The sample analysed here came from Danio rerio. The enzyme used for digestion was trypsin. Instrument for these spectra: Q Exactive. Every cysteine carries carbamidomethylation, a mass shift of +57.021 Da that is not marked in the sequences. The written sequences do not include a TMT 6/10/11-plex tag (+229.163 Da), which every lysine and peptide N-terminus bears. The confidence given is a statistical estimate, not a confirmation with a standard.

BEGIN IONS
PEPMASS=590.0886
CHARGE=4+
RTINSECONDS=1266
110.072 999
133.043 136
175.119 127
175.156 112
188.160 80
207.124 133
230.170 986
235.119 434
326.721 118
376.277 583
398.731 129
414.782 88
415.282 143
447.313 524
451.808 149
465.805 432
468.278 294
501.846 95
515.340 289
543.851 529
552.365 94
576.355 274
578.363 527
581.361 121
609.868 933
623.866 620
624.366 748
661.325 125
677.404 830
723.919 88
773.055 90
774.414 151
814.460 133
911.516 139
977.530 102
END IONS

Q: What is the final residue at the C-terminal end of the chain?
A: Lysine, written K.

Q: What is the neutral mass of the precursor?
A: The m/z less the proton mass (1.00728), all multiplied by 4, is 2356.325 Da.

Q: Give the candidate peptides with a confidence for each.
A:
1) KIETVGCISPHTEAK (0.99)

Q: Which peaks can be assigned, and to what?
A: y1 +K 376.277, y2 +A 447.313, y3 +E 576.355, y4 +T 677.404, y5 +H 814.460, y6 +P 911.516, b3^2 +KIE 415.282, b4^2 +T 465.805, b5^2 +V 515.340, b6^2 +G 543.851, b7^2 +C 623.866, b9^2 +IS 723.919, y5-H2O^2 398.731, internal-PH-CO 207.124, internal-PH 235.119, imm(H) 110.072, imm(C(cam)) 133.043, whole tag 230.170, b7^2 13C 624.366

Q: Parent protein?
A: Medium-chain acyl-CoA ligase ACSF2, mitochondrial (acsf2, F1R1C0), residues 420 to 434.